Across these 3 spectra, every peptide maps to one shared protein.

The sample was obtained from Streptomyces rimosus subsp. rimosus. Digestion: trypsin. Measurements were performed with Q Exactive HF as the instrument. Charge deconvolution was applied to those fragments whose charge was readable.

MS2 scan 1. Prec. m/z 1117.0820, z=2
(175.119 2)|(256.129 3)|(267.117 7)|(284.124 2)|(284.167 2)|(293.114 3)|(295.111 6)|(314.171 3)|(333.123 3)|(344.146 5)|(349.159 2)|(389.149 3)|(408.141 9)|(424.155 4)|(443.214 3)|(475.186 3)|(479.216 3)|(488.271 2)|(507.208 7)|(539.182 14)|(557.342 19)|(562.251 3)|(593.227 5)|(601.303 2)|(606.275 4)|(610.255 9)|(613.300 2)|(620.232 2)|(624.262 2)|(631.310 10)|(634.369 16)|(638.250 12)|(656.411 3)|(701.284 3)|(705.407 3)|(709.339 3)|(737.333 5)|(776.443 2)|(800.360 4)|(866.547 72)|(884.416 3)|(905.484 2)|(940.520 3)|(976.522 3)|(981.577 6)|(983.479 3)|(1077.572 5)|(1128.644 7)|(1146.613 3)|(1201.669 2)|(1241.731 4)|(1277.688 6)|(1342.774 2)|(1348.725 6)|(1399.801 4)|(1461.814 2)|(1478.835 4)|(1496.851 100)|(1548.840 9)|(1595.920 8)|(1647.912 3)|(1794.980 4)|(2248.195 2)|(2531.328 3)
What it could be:
1) MYEDVVPGTLFDPIVPATIR: 0.99
Peaks accounted for: 175.119 is y1; 256.129 is internal-PGT; 267.117 is a2; 293.114 is internal-YE; 295.111 is b2; 314.171 is internal-DVV; 344.146 is internal-EDV; 408.141 is internal-YED; 424.155 is b3; 443.214 is internal-EDVV; 507.208 is internal-YEDV; 539.182 is b4; 557.342 is y5; 610.255 is a5; 631.310 is internal-PGTLFD; 638.250 is b5; 656.411 is y6; 866.547 is y8; 981.577 is y9; 1128.644 is y10; 1241.731 is y11; 1342.774 is y12; 1399.801 is y13; 1478.835 is y14-H2O; 1496.851 is y14; 1595.920 is y15

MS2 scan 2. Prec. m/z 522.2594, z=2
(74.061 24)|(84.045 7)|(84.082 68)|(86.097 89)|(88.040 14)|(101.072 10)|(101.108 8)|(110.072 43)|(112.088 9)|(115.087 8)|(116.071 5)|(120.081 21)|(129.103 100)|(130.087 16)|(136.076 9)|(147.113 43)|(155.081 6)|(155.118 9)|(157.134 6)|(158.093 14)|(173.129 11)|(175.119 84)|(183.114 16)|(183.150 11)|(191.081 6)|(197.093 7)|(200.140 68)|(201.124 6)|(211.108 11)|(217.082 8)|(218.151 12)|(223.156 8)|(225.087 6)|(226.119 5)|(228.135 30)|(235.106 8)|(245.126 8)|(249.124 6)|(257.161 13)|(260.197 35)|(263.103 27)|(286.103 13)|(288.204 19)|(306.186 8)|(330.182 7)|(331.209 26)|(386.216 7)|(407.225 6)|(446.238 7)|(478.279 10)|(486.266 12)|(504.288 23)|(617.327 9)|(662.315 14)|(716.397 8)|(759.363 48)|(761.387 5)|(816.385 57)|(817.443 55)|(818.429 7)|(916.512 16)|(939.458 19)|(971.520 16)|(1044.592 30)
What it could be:
1) NLGPSEDGVR: 0.99
Peaks accounted for: 84.045 is Imm-E-H2O; 86.097 is Imm-L/I; 88.040 is Imm-D; 112.088 is Imm-R-NH3; 158.093 is y1-NH3; 175.119 is y1; 200.140 is a2; 211.108 is b2-NH3; 228.135 is b2; 257.161 is a3; 331.209 is y3; 446.238 is y4; 662.315 is y6; 759.363 is y7; 816.385 is y8

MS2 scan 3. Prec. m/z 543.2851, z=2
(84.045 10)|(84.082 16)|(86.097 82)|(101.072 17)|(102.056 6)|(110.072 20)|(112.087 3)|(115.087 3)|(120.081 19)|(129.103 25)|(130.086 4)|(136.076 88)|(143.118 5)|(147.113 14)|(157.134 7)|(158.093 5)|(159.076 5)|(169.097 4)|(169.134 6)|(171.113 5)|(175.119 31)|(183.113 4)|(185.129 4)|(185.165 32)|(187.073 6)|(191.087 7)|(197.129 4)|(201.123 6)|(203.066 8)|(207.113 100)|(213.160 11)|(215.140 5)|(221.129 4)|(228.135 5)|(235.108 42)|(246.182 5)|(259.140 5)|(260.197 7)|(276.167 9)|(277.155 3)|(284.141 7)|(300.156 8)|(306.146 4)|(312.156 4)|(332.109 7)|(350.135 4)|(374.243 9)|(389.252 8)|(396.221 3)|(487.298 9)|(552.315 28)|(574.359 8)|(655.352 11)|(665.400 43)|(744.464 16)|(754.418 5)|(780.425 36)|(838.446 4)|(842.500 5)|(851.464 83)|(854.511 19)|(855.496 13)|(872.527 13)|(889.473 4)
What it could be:
1) AYADLYLTR: 0.99
Peaks accounted for: 86.097 is Imm-L/I; 112.087 is Imm-R-NH3; 136.076 is Imm-Y; 158.093 is y1-NH3; 159.076 is internal-AD-CO; 175.119 is y1; 187.073 is internal-AD; 197.129 is internal-LT-H2O; 207.113 is a2; 215.140 is internal-LT; 235.108 is b2; 259.140 is y2-NH3; 276.167 is y2; 277.155 is internal-LY; 300.156 is internal-ADL; 306.146 is b3; 350.135 is internal-YAD; 389.252 is y3; 552.315 is y4; 665.400 is y5; 780.425 is y6; 851.464 is y7

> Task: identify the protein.
Latex clearing protein (lcp, A0ABY3YU38).

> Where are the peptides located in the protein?
AYADLYLTR (251-259), NLGPSEDGVR (260-269), MYEDVVPGTLFDPIVPATIR (277-296).

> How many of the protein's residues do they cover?
39 of its 398 residues (10%).